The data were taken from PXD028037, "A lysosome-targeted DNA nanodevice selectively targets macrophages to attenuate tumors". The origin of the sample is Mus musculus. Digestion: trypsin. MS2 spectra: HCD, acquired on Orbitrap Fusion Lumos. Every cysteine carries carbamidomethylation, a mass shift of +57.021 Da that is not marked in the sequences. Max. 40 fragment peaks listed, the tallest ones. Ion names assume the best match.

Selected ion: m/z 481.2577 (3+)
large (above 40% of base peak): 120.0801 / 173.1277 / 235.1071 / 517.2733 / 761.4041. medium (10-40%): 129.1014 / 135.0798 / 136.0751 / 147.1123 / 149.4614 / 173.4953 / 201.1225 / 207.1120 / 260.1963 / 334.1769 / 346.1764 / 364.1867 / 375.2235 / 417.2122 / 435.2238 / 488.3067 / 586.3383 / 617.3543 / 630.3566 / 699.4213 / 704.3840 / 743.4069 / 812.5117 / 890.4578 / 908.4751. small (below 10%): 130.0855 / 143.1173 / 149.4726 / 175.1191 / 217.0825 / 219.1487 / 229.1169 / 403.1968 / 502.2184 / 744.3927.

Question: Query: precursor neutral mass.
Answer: Neutral mass = 3 × (m/z − 1.00728) = 1440.751 Da.

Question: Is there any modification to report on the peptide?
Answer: Negative.

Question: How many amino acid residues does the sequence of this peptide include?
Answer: It contains 13 residues.

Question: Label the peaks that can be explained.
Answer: 147.1123 is y1, 260.1963 is y2, 375.2235 is y3, 488.3067 is y4, 617.3543 is y5, 704.3840 is y6, 761.4041 is y7, 908.4751 is y8, 201.1225 is b2, 364.1867 is b3, 435.2238 is b4, 129.1014 is y1-H2O, 130.0855 is y1-NH3, 890.4578 is y8-H2O, 346.1764 is b3-H2O, 417.2122 is b4-H2O, 173.1277 is a2, 207.1120 is int YA-CO, 217.0825 is int SE, 229.1169 is int ID, 235.1071 is int YA, 334.1769 is int YAV, 120.0801 is imm. F, 136.0751 is imm. Y

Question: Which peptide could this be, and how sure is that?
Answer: SIYAVFGSEIDLK
Assignment confidence: near certain, 99%
Also possible: none found